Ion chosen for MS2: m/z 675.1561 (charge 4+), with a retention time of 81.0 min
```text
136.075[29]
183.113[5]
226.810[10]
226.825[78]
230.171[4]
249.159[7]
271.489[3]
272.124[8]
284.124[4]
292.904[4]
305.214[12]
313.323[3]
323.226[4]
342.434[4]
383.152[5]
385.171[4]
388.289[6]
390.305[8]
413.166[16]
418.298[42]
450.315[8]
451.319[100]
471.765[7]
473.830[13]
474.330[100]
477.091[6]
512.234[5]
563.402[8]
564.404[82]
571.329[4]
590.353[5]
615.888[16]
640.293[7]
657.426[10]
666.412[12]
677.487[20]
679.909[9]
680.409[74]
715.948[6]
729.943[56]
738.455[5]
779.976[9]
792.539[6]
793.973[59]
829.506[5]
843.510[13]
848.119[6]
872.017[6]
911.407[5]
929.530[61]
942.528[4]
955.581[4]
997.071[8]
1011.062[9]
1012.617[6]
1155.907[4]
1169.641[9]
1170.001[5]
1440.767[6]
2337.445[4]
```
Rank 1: [TMTpro]-IPK[TMTpro]PGEEVQVGDYLLK[TMTpro]
Est. probability: 0.99
Modified residues: a TMTpro tag on the N-terminus, a TMTpro tag on K3 and a TMTpro tag on K16
Chemical formula: C106[13C]21H208N22[15N]6O34
Intensity explained: 70%
Backbone bonds with an ion: 12 of 15
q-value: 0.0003
Measured neutral mass: 2696.595 Da
Ions assigned:
  451.319 y1
  564.404 y2
  677.487 y3
  955.581 y5
  418.298 b1
  474.330 b3^2
  615.888 b6^2
  680.409 b7^2
  729.943 b8^2
  793.973 b9^2
  843.510 b10^2
  872.017 b11^2
  929.530 b12^2
  1011.062 b13^2
  390.305 a1
  272.124 int VGD
  284.124 int PGE
  413.166 int PGEE
  512.234 int PGEEV
  640.293 int PGEEVQ
  136.075 imm Y
  305.214 whole tag

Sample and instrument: The peptides come from proteins digested with trypsin. The spectra were recorded on Orbitrap Fusion Lumos.